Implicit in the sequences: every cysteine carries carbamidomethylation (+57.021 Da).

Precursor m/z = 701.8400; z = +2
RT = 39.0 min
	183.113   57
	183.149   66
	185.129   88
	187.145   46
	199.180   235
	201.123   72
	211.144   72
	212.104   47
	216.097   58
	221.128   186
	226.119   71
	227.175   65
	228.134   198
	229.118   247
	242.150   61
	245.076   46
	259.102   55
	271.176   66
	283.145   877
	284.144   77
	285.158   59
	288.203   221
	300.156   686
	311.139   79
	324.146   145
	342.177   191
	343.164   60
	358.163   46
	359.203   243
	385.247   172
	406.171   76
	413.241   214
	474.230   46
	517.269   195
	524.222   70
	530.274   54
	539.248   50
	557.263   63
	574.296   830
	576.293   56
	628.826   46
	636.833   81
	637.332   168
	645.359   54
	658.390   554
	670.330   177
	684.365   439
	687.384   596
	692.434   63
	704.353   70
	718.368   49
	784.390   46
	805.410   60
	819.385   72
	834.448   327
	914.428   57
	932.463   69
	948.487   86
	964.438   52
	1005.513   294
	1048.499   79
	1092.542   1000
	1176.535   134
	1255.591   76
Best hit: FYSGNFLGGTPSR, probability 99%
Modified residues: none
Molecular formula: C64H91N17O19
Calculated monoisotopic mass: 1401.6677 Da
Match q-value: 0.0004
Measured neutral mass: 1401.665 Da
Residues the ladder does not order: F1-Y2, G9-T10, P11-R13
Peaks accounted for: [(216.10, "internal GGT"), (228.13, "internal LGG"), (259.10, "internal SGN"), (283.15, "a2+"), (311.14, "b2+"), (342.18, "y3-NH3+"), (343.16, "internal GTPS"), (359.20, "y3+"), (406.17, "internal SGNF"), (517.27, "y5+"), (557.26, "y6-NH3+"), (574.30, "y6+"), (687.38, "y7+"), (834.45, "y8+"), (948.49, "y9+"), (1005.51, "y10+"), (1092.54, "y11+")]

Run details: Conditions of this sample: organism: Escherichia coli prey with Bdellovibrio bacteriovorus predator; strain: B. bacteriovorus HD100 Δbd0875 on E. coli S17-1; material: empty bdelloplasts enriched by Percoll gradient; genotype: predator deletion of bd0875 (MIDAS adhesin). Digestion enzyme: trypsin. Fragmentation by HCD; spectra measured on Q Exactive.